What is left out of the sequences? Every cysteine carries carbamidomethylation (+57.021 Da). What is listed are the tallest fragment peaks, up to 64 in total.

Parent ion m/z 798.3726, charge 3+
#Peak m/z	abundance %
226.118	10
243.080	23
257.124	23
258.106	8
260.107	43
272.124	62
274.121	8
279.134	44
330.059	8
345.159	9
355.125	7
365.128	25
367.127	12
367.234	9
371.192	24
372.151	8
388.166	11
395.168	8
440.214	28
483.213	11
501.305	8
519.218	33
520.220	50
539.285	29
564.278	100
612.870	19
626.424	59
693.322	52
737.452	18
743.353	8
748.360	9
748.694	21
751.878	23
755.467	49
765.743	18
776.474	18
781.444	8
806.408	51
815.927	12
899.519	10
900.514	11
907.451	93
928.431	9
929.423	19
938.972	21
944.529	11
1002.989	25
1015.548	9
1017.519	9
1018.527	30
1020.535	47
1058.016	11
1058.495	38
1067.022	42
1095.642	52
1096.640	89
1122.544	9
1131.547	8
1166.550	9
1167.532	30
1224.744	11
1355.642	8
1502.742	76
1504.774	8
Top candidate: MQQENMKPQEQLTLEPYER with an M+1 precursor (0.75); MQQEN[Deamidated]MKPQEQLTLEPYER (0.10)
Deamidation and a 13C precursor both add about 1 Da.
Protein: rRNA 2'-O-methyltransferase fibrillarin (FBL, P22087)
Location: 286-304
Protein's organism: Homo sapiens
Precursor neutral mass: 2392.096 Da (M+1 peak)
Peak labels under the best match: 226.12 -> int(PQ), 243.08 -> b2-NH3, 257.12 -> int(QQ), 260.11 -> b2, 371.19 -> int(EQL), 372.15 -> int(QEN), 388.17 -> b3, 564.28 -> y4, 693.32 -> y5, 743.35 -> b12++, 751.88 -> y12++, 806.41 -> y6, 815.93 -> y13++, 907.45 -> y7, 1002.99 -> y16++, 1020.54 -> y8, 1058.02 -> y17-H2O++, 1058.50 -> y17-NH3++, 1067.02 -> y17++, 1122.54 -> y18-NH3++, 1502.74 -> y12

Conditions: The analysed material came from Homo sapiens. Conditions of this sample: material: cell lysate tryptic digest; method: 1D RP UHPLC-MS/MS, 360 min gradient. Digestion: trypsin. Fragmented using HCD.